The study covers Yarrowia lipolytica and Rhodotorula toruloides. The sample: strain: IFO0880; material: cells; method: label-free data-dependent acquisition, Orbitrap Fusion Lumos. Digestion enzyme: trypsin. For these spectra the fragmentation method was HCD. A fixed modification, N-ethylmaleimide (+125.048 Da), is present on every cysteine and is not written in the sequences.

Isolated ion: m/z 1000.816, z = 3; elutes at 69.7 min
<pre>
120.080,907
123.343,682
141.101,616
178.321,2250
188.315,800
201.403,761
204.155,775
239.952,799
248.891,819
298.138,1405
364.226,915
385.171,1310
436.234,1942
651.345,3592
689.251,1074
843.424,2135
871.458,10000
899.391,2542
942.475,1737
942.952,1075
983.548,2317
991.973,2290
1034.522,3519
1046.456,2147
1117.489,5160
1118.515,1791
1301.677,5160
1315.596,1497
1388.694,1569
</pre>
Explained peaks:
871.458	y8+
1117.489	b10+
1301.677	y12+
651.345	y12++
1034.522	y9+
899.391	b8+
1046.456	b9+
843.424	y16++
436.234	y8++
942.475	y18++
1388.694	y13+
1315.596	b12+
298.138	int(PAE)
385.171	int(PAES)
689.251	b6+
120.080	F immonium
What it could be:
1) YHDADSPIFAPTPAESPGLYPSSSQLPR - 90%
Mods: none | Calculated mass: 2999.4301 Da | Bonds covered: 9 of 27 | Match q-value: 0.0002 | Protein match: Uncharacterized protein (AAT19DRAFT_9027, A0A2T0AIY8) | Species: Rhodotorula toruloides | Precursor neutral mass: 2999.426 Da